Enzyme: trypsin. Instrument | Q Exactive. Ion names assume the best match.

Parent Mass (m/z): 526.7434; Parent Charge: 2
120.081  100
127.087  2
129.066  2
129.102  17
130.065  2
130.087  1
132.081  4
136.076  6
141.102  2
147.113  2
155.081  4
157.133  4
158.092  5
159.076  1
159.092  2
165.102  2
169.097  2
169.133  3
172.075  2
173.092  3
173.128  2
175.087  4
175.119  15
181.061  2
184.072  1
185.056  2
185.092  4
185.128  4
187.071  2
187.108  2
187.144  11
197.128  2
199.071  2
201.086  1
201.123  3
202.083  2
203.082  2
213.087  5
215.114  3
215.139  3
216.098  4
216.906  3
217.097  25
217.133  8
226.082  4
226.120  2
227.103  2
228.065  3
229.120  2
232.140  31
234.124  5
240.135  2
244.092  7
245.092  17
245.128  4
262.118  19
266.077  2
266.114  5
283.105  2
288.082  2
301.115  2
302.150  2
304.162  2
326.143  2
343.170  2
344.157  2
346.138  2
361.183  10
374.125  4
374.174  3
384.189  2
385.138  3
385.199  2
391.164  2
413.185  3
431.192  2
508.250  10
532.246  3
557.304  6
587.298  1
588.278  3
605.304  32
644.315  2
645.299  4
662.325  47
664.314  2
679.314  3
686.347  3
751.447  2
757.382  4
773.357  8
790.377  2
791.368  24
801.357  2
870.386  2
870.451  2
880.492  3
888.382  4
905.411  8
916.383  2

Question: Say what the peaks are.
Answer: y1+ 175.119 | y2+ 232.140 | y3+ 361.183 | y4+ 508.250 | y5+ 605.304 | y6+ 662.325 | y7+ 791.368 | y8+ 905.411 | b2+ 262.118 | b3+ 391.164 | y1-NH3+ 158.092 | y2-NH3+ 215.114 | y3-H2O+ 343.170 | y3-NH3+ 344.157 | y5-H2O+ 587.298 | y5-NH3+ 588.278 | y6-H2O+ 644.315 | y6-NH3+ 645.299 | y7-H2O+ 773.357 | y8-NH3+ 888.382 | b2-NH3+ 245.092 | a2+ 234.124 | int(GP-CO) 127.087 | int(GP) 155.081 | int(EG-CO) 159.076 | int(EG) 187.071 | int(NE-CO) 216.098 | int(PF-CO) 217.133 | int(NE-H2O) 226.082 | int(NE) 244.092 | int(PF) 245.128 | int(NEG-H2O) 283.105 | int(NEG) 301.115 | int(GPF) 302.150 | int(PFE) 374.174 | int(EGPF) 431.192 | immonium F 120.081

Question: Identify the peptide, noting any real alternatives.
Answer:
  FNEGPFEGR (0.99)